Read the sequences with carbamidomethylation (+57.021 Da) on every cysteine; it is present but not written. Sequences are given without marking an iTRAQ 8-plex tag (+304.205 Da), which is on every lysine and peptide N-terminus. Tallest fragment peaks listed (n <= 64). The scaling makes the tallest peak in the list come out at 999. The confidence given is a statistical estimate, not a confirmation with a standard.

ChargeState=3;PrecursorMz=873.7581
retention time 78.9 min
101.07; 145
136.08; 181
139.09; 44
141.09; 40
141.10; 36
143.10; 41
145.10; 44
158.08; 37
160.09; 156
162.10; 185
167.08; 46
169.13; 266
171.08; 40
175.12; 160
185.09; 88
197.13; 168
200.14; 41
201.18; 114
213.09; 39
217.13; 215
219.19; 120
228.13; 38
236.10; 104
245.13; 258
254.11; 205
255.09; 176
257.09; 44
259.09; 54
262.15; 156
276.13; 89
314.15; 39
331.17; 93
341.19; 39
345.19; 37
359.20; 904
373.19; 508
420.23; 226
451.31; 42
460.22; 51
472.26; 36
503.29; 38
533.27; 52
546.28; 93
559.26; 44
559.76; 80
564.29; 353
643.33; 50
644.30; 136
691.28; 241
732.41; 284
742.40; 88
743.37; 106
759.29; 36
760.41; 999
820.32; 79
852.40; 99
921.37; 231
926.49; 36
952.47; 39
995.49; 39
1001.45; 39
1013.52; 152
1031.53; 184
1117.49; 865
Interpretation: DGSPVPSSPFQVPVTEGCDPSR
Confidence: secure, 99%
Precursor error: -2.5 ppm
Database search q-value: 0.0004
Protein match: Filamin-A (FLNA, P21333)
Precursor neutral mass: 2618.252 Da
Stretches of unproven order: G2-S3, P4-V5, P6-S8, P9-V12, P13-V14, G17-D19
Interpreted peaks:
101.07 Q immonium
167.08 internal SP-H2O
169.13 internal PV-CO
175.12 y_1
185.09 internal SP
197.13 internal PV
200.14 internal QV-CO
213.09 internal DP
228.13 internal QV
245.13 y_2-NH3
262.15 y_2
276.13 internal FQ
341.19 y_3-H2O
359.20 y_3
373.19 internal PFQ
420.23 b_1
460.22 internal SPFQ
472.26 internal PFQV
546.28 b_3-H2O
559.26 y_10 2+
564.29 b_3
643.33 b_4-H2O
644.30 internal PSSPFQ
691.28 y_6
732.41 a_5
742.40 b_5-H2O
760.41 b_5
820.32 y_7
921.37 y_8
926.49 b_7-H2O
1013.52 b_8-H2O
1031.53 b_8
1117.49 y_10

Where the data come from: Species: Homo sapiens. Sample conditions: material: uterosacral ligament connective tissue. Digestion of the proteins employed trypsin. Instrument for these spectra: Q Exactive.